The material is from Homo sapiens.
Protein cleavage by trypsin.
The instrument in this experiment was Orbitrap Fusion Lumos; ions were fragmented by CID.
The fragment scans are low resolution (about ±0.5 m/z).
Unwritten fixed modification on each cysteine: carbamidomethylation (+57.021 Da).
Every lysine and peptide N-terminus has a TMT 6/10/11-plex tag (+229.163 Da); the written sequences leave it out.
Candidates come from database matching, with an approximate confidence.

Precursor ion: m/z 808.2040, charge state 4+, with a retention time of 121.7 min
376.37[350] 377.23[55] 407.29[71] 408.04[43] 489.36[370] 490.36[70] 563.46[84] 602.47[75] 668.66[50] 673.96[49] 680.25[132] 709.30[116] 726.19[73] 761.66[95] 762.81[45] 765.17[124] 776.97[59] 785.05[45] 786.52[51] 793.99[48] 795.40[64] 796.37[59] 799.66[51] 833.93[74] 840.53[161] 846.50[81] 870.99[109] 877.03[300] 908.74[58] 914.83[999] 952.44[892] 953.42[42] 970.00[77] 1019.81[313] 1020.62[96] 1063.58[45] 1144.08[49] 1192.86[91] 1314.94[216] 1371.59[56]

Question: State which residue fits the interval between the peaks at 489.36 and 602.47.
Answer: The two peaks differ by 113.11; this matches leucine or isoleucine (L/I), residue mass 113.08.

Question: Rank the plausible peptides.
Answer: LKIPSQPLDASASGDVSCVDEILK
Chance of being right: 99%

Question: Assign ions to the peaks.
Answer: y1 at 376.37 | y1 isotope at 377.23 | b3(2+) at 407.29 | y2 at 489.36 | y2 isotope at 490.36 | b6(2+) at 563.46 | y3 at 602.47 | b8(2+) at 668.66 | b9(2+) at 726.19 | b10(2+) at 761.66 | b12(2+) at 840.53 | y5 at 846.50 | b15(2+) at 970.00 | b16(2+) at 1019.81 | b17(2+) at 1063.58 | b19(2+) at 1192.86 | b21(2+) at 1314.94

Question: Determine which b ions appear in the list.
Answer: b3, b6, b8, b9, b10, b12, b15, b16, b17, b19 and b21.

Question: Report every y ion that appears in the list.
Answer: y1, y2, y3 and y5.

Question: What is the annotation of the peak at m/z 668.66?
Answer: Ion b8(2+) is the peak at m/z 668.66: the first 8 residues (LKIPSQPL), charge 2+.